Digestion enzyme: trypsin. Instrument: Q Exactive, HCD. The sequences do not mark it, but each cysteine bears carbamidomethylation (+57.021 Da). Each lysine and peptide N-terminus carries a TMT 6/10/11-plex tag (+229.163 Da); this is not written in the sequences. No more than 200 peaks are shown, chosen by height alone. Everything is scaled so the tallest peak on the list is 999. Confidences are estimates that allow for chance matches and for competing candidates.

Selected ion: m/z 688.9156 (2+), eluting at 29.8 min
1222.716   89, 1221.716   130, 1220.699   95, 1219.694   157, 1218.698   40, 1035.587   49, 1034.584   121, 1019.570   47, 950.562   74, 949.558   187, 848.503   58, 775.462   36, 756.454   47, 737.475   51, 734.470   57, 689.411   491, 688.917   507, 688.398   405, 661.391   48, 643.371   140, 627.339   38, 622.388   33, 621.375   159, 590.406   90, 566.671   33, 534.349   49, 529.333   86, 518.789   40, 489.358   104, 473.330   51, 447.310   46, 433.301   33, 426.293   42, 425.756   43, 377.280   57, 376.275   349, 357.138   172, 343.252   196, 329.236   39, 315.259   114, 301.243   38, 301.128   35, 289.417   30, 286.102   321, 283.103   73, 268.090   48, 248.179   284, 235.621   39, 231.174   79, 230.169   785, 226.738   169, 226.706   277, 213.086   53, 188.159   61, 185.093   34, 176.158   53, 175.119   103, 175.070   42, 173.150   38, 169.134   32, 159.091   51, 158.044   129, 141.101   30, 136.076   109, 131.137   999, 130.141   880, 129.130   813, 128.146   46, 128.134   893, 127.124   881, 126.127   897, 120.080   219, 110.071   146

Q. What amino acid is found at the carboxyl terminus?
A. K (lysine).

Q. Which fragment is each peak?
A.
| m/z | ion |
|---|---|
| 126.13 | tag reporter |
| 127.12 | tag reporter |
| 128.13 | tag reporter |
| 129.13 | tag reporter |
| 130.14 | tag reporter |
| 131.14 | tag reporter |
| 159.09 | Imm-W |
| 230.17 | whole tag |
| 231.17 | whole tag isotope |
| 315.26 | a1 |
| 343.25 | b1 |
| 376.28 | y1 |
| 377.28 | y1 isotope |
| 447.31 | y2 |
| 529.33 | b2 |
| 534.35 | y3 |
| 621.38 | y4 |
| 622.39 | y4 isotope |
| 643.37 | b3 |
| 688.92 | parent^2 |
| 689.41 | parent^2 isotope |
| 734.47 | y5 |
| 756.45 | b4 |
| 848.50 | y6 |
| 1034.58 | y7 |
| 1035.59 | y7 isotope |

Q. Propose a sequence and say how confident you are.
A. LWNISSAK [99%]